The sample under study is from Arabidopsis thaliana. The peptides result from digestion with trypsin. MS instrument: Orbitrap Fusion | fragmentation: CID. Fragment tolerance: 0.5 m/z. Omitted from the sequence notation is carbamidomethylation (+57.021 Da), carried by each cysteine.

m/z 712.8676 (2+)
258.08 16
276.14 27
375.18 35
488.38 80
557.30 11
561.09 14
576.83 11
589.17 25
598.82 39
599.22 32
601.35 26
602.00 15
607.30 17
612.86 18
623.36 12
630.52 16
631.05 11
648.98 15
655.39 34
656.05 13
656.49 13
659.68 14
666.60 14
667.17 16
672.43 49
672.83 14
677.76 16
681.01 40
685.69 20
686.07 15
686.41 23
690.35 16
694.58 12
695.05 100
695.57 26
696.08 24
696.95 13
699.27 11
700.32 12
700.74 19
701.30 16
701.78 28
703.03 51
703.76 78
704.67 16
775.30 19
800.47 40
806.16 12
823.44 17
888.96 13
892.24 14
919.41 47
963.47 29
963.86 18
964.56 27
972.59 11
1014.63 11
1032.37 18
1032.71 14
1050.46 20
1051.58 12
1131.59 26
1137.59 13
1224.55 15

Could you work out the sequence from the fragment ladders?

Precursor at m/z 712.8676 and 2+, hence neutral mass 1423.721 Da.

The y ions, taken from the C-terminus, build up from water plus a proton (19.018):
y2 276.14: +257.12 = tentatively A + W, or C(+57.02) + P, or E + K/Q, or R + T, order unknown
y3 375.18: +99.04 = V
y4 488.38: +113.20 = L/I
y5 601.35: +112.97 = L/I
y6 672.43: +71.08 = A
y7 800.47: +128.04 = K/Q
y8 963.47: +163.00 = Y
y10 1137.59: +174.12 = possibly S + S
y11 1224.55: +86.96 = S
Taking the last y ion from MH+ leaves 200.18 = tentatively A + E, or L/I + S, or T + V, order unknown

These singly charged ions give only part of the sequence: {200.18}S{174.12}Y(K/Q)ALLV{257.12}. L = Leu or Ile.

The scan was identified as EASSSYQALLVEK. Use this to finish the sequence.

200.18 Da is EA, whose residues add up to 200.080.
174.12 Da is SS, whose residues add up to 174.064.
257.12 Da is EK, whose residues add up to 257.138.
The whole peptide comes to 1423.719 Da, against 1423.721 measured.

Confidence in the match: secure
Marked peaks: {"258.08": "y2-H2O+", "276.14": "y2+", "375.18": "y3+", "488.38": "y4+", "601.35": "y5+", "607.30": "b6-H2O+", "612.86": "y11++", "655.39": "y6-NH3+", "672.43": "y6+", "703.76": "p-H2O++", "800.47": "y7+", "919.41": "b9-H2O+", "963.47": "y8+", "1050.46": "b10+ or y9+", "1131.59": "b11-H2O+", "1137.59": "y10+", "1224.55": "y11+"}